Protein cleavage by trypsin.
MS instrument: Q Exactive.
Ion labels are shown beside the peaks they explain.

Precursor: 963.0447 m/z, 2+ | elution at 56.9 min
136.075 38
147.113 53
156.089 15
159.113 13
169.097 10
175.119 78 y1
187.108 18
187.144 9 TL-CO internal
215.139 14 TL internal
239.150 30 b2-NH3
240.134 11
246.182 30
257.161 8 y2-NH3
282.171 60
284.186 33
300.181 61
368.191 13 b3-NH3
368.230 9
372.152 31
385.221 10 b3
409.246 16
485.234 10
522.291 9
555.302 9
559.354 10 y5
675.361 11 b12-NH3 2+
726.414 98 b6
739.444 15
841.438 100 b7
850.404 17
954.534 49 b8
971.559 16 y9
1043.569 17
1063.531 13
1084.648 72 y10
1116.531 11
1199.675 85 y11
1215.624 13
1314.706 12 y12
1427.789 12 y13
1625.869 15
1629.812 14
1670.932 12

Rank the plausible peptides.
VRELLDDIANQVTLAVR
Certainty: 99%
Competing matches: none

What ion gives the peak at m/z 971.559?
m/z 971.559 is y9: the last 9 residues (ANQVTLAVR), charge 1+.

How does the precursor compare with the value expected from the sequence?
That is an error of +0.3 ppm, since the calculated m/z is 963.0444.

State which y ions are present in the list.
y1, y5, y9, y10, y11, y12 and y13.

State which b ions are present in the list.
b3, b6, b7 and b8.